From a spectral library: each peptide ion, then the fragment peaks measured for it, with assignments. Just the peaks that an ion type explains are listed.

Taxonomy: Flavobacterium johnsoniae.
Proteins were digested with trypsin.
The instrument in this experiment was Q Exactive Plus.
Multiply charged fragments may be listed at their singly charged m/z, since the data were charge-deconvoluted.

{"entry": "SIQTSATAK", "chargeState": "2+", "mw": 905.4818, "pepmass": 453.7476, "data": [[173.128,100,"a2"],[706.372,35,"y7"],[688.360,27,"y7-H2O"],[578.314,21,"y6"],[689.346,21,"b7"],[101.071,17,"immonium Q"],[86.097,16,"immonium L/I"],[201.123,15,"b2"],[477.265,9,"y5"],[319.196,7,"y3"],[129.102,6,"y1-H2O"],[218.149,5,"y2"],[84.045,4,"immonium Q-NH3"],[147.112,4,"y1"],[84.081,4,"immonium K-NH3"],[230.113,4,"internal QT"],[390.235,3,"y4"],[671.334,3,"b7-H2O"],[329.181,3,"b3"],[353.690,2,"y7²⁺"],[130.086,1,"y1-NH3"],[242.148,1,"internal IQ"],[212.103,1,"internal QT-H2O"]]}
Assignment confidence: 0.99

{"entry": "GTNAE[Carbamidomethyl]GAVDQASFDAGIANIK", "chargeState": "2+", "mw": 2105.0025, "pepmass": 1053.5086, "data": [[1576.792,100,"y16"],[1349.672,88,"y13"],[1448.738,60,"y14"],[1106.580,45,"y11"],[1035.552,43,"y10"],[445.276,38,"y4"],[1234.641,29,"y12"],[686.420,24,"y7"],[615.381,18,"y6"],[344.154,17,"b4"],[1762.861,17,"y17"],[801.446,15,"y8"],[948.516,12,"y9"],[530.220,12,"b5"],[641.256,11,"b7-NH3"],[512.209,11,"b5-H2O"],[1519.777,11,"y15"],[159.076,10,"b2"],[658.278,10,"b7"],[374.239,10,"y3"],[640.268,9,"b7-H2O"],[316.162,8,"a4"],[273.119,8,"b3"],[740.324,7,"b8-NH3"],[1217.615,7,"y12-NH3"],[739.339,7,"b8-H2O"],[260.197,7,"y2"],[372.150,6,"internal NAE[Carbamidomethyl]"],[258.108,6,"internal AE[Carbamidomethyl]"],[255.109,6,"b3-H2O"],[327.128,5,"b4-NH3"],[757.347,5,"b8"],[315.129,5,"internal AE[Carbamidomethyl]G"],[570.213,4,"b6-NH3"],[1044.506,4,"p-H2O²⁺"],[558.359,4,"y5"],[186.087,4,"internal NA"]]}
Assignment confidence: 0.90